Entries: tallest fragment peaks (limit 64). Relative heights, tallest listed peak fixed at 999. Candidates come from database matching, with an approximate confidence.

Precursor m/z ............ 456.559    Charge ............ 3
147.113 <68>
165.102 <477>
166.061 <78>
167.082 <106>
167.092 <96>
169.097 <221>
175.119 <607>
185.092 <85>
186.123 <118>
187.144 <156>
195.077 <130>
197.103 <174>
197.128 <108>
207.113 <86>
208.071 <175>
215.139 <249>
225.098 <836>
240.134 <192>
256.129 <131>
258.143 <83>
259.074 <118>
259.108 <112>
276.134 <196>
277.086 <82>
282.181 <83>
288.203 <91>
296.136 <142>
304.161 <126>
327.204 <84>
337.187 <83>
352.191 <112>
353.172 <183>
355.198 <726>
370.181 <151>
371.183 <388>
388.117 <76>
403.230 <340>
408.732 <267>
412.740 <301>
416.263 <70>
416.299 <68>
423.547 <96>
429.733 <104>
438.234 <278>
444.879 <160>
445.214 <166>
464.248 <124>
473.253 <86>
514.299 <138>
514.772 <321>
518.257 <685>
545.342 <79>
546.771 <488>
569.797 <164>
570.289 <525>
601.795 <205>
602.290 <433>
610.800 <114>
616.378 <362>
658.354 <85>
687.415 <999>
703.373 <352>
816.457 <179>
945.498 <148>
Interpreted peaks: 518.257 y4, 175.119 y1, 546.771 y8++, 602.290 y9-NH3++, 703.373 y5, 403.230 y3, 514.772 y8-CH4SO++, 408.732 y6++, 601.795 y9-H2O++, 276.134 b2, 816.457 y6, 945.498 y7, 304.161 y2, 464.248 y7-H2O++, 610.800 y9++, 259.108 b2-NH3, 352.191 y5++, 473.253 y7++
Best candidate: FQM(+15.99)ELK(+57.02)DVER (strong, 90%)
Elemental formula: C58H94N16O20S
Monoisotopic mass: 1366.6551 Da
From protein: DNA repair protein RAD50 (RAD50, Q92878)
Residues: 798-807
Observed mass: 1366.655 Da
Stretches of unproven order: none

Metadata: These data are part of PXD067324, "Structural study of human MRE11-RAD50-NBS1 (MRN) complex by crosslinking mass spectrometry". The specimen is from Homo sapiens. Crosslinking mass spectrometry of purified recombinant human MRE11-RAD50-NBS1 (MRN) complex bound to DNA in the presence of ATM, to support cryo-EM structural models of DNA end sensing. One crosslinked gel sample was injected twice with two stepped collision energy settings. Experimental condition: material: purified recombinant MRN complex with ATM and DNA; strain: Expi293F (expression host); treatment: BS3 crosslinking with 80 bp dsDNA, ATP and ATM; extract: in-gel trypsin digest. Digestion protease: trypsin. Instrument used: Orbitrap Exploris 480. Processing: isotope clusters collapsed and converted to charge 1; other peaks left as measured.